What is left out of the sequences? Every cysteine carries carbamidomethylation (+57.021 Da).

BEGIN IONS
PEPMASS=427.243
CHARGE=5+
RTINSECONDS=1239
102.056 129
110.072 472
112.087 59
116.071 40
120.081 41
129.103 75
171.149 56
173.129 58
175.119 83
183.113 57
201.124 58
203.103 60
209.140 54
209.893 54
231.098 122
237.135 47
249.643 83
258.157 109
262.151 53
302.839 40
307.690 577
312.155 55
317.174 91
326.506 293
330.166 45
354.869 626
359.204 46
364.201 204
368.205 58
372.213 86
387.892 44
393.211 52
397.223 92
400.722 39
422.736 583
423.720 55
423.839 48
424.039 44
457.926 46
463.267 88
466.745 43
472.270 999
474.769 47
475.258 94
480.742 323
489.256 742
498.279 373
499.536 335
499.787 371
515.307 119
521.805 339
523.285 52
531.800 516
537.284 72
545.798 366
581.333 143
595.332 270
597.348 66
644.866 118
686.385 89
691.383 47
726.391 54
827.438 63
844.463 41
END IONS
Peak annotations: 472.270 y8²⁺, 489.256 b8²⁺, 422.736 y7²⁺, 307.690 y5²⁺, 110.072 immonium H, 498.279 y4-NH3, 545.798 b9²⁺, 521.805 y9²⁺, 480.742 b8-NH3²⁺, 326.506 b8³⁺, 595.332 b10²⁺, 364.201 b9³⁺, 102.056 immonium E, 231.098 TE internal, 515.307 y4, 644.866 b11²⁺, 258.157 y4²⁺, 397.223 b10³⁺, 686.385 b12-H2O²⁺, 463.267 y8-H2O²⁺, 372.213 y6²⁺, 249.643 y4-NH3²⁺, 175.119 y1, 537.284 b9-NH3²⁺, 597.348 y5-NH3, 827.438 y7-NH3, 203.103 TE-CO internal, 112.087 immonium R-NH3, 173.129 VT-CO internal, 368.205 b6²⁺, 201.124 VT internal, 183.113 VT-H2O internal, 423.720 b7-NH3²⁺, 312.155 VTE-H2O internal, 209.140 a2, 726.391 y6-NH3, 262.151 y2, 423.839 prec-NH3⁵⁺, 237.135 b2, 330.166 VTE internal, 424.039 prec-NH3⁵⁺ 13C, 844.463 y7
Sequence: HVRGERQNIVVTEVPRSR, probability 0.99
Chemical formula: C89H154N34O27
Matched intensity: 73%
Cleavages seen: 11 of 17
Precursor neutral mass: 2131.179 Da
Specificity: one end was not made by the enzyme

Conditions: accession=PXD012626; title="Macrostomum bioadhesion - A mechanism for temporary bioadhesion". organism=Macrostomum lignano. Experimental condition: strain: DV1; material: tail tissue; extract: deglycosylated. Digestion of the proteins employed Lys-N. Which instrument and fragmentation? Q Exactive and HCD.